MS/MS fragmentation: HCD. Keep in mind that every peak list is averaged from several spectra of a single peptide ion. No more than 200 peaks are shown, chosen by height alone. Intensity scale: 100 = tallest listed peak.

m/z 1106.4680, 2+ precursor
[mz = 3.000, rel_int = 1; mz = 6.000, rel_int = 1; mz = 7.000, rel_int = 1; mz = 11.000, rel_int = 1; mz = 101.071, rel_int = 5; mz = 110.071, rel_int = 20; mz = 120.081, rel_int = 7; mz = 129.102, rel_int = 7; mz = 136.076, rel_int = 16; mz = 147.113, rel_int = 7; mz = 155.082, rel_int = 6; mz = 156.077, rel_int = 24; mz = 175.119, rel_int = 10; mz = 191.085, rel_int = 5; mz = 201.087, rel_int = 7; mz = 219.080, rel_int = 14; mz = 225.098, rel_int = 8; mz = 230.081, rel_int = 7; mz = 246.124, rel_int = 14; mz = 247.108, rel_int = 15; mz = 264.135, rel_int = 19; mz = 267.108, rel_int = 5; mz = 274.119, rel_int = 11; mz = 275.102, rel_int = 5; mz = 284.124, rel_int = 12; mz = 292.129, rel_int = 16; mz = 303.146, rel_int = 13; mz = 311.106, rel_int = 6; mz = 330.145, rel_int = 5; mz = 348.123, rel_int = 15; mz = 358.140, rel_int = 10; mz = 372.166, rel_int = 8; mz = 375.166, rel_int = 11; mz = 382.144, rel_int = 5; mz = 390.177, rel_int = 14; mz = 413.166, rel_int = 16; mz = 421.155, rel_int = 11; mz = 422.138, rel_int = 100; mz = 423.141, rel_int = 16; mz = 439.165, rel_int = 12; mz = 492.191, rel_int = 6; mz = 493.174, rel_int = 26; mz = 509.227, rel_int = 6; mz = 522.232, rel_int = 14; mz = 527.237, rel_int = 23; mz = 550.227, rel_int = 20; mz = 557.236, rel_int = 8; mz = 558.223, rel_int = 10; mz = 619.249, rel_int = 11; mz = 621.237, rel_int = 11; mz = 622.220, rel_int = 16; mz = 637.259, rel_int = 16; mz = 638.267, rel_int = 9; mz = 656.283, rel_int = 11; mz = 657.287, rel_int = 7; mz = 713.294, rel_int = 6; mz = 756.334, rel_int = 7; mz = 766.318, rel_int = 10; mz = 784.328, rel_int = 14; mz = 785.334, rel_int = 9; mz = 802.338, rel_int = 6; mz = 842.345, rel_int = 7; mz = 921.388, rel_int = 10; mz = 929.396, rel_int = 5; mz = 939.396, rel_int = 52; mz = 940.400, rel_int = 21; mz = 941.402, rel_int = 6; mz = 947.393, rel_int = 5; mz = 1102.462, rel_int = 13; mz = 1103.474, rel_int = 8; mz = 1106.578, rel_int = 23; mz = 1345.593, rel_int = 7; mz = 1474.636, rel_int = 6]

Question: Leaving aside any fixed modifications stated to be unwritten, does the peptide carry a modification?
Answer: Yes, this peptide has oxidation on M3.

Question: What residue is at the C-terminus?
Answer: It is histidine (H).

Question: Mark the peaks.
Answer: 156.077 is y1, 303.146 is y2, 390.177 is y3, 527.237 is y4, 656.283 is y5, 842.345 is y7, 939.396 is y8, 1102.462 is y9, 1345.593 is y12, 1474.636 is y13, 292.129 is b2, 439.165 is b3, 372.166 is y3-H2O, 509.227 is y4-H2O, 921.388 is y8-H2O, 274.119 is b2-H2O, 275.102 is b2-NH3, 375.166 is b3-CH4SO, 421.155 is b3-H2O, 422.138 is b3-NH3, 492.191 is b4-H2O, 493.174 is b4-NH3, 621.237 is b5-H2O, 622.220 is b5-NH3, 101.071 is a1, 264.135 is a2, 155.082 is internal PG, 191.085 is internal M(+15.99)A-CO, 201.087 is internal AE, 219.080 is internal M(+15.99)A, 225.098 is internal HS, 267.108 is internal EH, 284.124 is internal PGE, 311.106 is internal YM(+15.99), 348.123 is internal M(+15.99)AE, 382.144 is internal YM(+15.99)A, 413.166 is internal PGEE, 550.227 is internal PGEEH, 637.259 is internal PGEEHS, 110.071 is immonium H, 120.081 is immonium F, 136.076 is immonium Y, 423.141 is b3-NH3 iso1, 638.267 is internal PGEEHS iso1, 657.287 is y5 iso1, 940.400 is y8 iso1, 941.402 is y8 iso2, 1103.474 is y9 iso1

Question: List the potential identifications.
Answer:
1. QYM(+15.99)AEVESGVYPGEEHSFH	99%

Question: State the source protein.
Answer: 3-methyl-2-oxobutanoate hydroxymethyltransferase (panB, P31057), residues 246 to 264.